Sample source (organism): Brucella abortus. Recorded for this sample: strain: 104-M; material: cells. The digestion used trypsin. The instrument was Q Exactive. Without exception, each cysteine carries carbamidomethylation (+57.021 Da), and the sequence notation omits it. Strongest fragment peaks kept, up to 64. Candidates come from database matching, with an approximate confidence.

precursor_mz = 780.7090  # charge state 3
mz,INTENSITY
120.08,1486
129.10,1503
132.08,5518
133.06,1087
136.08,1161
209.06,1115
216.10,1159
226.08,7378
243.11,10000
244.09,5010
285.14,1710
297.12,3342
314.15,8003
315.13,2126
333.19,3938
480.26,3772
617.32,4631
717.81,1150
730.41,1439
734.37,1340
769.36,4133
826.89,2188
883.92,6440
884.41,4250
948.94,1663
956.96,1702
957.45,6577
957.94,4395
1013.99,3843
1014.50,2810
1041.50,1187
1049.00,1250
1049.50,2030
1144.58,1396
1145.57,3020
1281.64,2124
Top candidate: NQALFNN[Deamidated]AGQHYNHIHFWK (prob. 0.90); NQALFN[Deamidated]NAGQHYNHIHFWK (prob. 0.05)
Too few site-determining ions to place the modification firmly.
Modifications: deamidation on N7
Precursor error: +2.9 ppm
Bonds covered: 12 of 18
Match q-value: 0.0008
Protein: Superoxide dismutase (BruAb1_0588, Q57EG8)
Organism: Brucella abortus
Order not fixed by the main ion series: N1-Q2, A8-Q10, Y12-H14, W18-K19
Fragment assignments (best match): 333.19 is y2, 480.26 is y3, 617.32 is y4, 730.41 is y5, 1144.58 is y8, 1281.64 is y9, 769.36 is y12(2+), 826.89 is y13(2+), 883.92 is y14(2+), 957.45 is y15(2+), 1013.99 is y16(2+), 1049.50 is y17(2+), 243.11 is b2, 314.15 is b3, 129.10 is y1-H2O, 948.94 is y15-NH3(2+), 226.08 is b2-NH3, 297.12 is b3-NH3, 244.09 is int. N[Deamidated]AG, 285.14 is int. HF, 120.08 is imm. F, 136.08 is imm. Y